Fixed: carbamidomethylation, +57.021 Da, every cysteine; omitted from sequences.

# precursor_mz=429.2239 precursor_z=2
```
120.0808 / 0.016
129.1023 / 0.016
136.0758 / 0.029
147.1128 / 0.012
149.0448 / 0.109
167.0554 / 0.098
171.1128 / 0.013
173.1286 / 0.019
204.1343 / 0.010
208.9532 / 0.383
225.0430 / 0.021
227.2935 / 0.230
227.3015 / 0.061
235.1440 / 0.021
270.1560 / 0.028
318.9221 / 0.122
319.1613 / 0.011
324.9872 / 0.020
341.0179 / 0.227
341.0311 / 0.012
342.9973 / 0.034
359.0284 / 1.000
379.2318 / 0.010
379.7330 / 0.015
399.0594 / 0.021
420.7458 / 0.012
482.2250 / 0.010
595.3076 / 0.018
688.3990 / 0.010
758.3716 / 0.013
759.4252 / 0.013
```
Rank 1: VYIYDGK (0.90)
Chemical formula: C41H60N8O12
Monoisotopic mass: 856.4331 Da
Precursor mass error: +0.2 ppm
Explained intensity: 5%
Bond coverage: 6 of 6
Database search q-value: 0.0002
Source protein: Integrin alpha-V (ITGAV, P06756)
Species: Homo sapiens
Measured neutral mass: 856.433 Da
Assignments: {"129.1023": "y1-18", "136.0758": "Imm-Y", "147.1128": "y1", "204.1343": "y2", "235.1440": "a2", "319.1613": "y3", "482.2250": "y4", "595.3076": "y5", "758.3716": "y6"}

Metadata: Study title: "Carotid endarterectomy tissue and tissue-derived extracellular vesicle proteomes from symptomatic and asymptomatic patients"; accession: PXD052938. The sample originates from Homo sapiens. Proteolytic enzyme: trypsin. Data were collected with HCD fragmentation on Orbitrap Exploris 480.